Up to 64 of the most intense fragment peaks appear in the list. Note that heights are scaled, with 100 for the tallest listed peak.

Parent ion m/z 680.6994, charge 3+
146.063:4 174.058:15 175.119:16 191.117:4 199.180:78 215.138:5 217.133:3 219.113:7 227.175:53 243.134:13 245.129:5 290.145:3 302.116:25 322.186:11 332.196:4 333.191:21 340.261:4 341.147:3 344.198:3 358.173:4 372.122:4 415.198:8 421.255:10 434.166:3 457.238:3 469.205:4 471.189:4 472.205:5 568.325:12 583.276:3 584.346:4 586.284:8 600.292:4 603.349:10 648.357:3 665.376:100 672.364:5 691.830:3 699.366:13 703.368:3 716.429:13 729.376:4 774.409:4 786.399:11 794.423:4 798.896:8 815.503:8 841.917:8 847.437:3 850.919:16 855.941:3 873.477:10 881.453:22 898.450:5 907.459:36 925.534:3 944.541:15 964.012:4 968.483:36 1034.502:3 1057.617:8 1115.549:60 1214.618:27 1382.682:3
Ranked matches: {"LLIENDKVFSSEPFVFR": "99%"}
Calculated mass: 2039.0728 Da | Error: +1.8 ppm | Bond coverage: 15 of 16 | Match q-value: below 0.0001 | Protein match: Prolyl-tRNA synthetase (NEZAVI_LOCUS3256, A0A9P0H018) | Precursor neutral mass: 2039.076 Da | Order taken from the database: D6-K7
Fragment ions:
146.063 4 ?
174.058 15 ?
175.119 16 y1
191.117 4 ?
199.180 78 a2
215.138 5 IE-CO internal
217.133 3 PF-CO internal
219.113 7 ?
227.175 53 b2
243.134 13 IE internal
245.129 5 PF internal
290.145 3 ?
302.116 25 ?
322.186 11 y2
332.196 4 ?
333.191 21 y5^2
340.261 4 b3
341.147 3 ?
344.198 3 PFV internal
358.173 4 NDK internal
372.122 4 ?
415.198 8 ?
421.255 10 y3
434.166 3 ?
457.238 3 NDKV internal
469.205 4 ?
471.189 4 ?
472.205 5 IEND internal
568.325 12 y4
583.276 3 ?
584.346 4 ?
586.284 8 ?
600.292 4 ?
603.349 10 ?
648.357 3 y5-NH3
665.376 100 y5
672.364 5 ?
691.830 3 ?
699.366 13 ?
703.368 3 ?
716.429 13 ?
729.376 4 y12^2
774.409 4 ?
786.399 11 y13^2
794.423 4 y6
798.896 8 ?
815.503 8 ?
841.917 8 y14-H2O^2
847.437 3 ?
850.919 16 y14^2
855.941 3 ?
873.477 10 ?
881.453 22 y7
898.450 5 y15-H2O^2
907.459 36 y15^2
925.534 3 b8
944.541 15 ?
964.012 4 y16^2
968.483 36 y8
1034.502 3 ?
1057.617 8 ?
1115.549 60 y9
1214.618 27 y10
1382.682 3 ?

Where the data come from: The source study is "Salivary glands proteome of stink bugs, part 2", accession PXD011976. Derived from Nezara viridula. Sample details: material: salivary glands; sex and stage: mature female; extract: soluble protein extract, trypsin digest. Proteolysis was carried out with trypsin. Measured on Q Exactive Plus.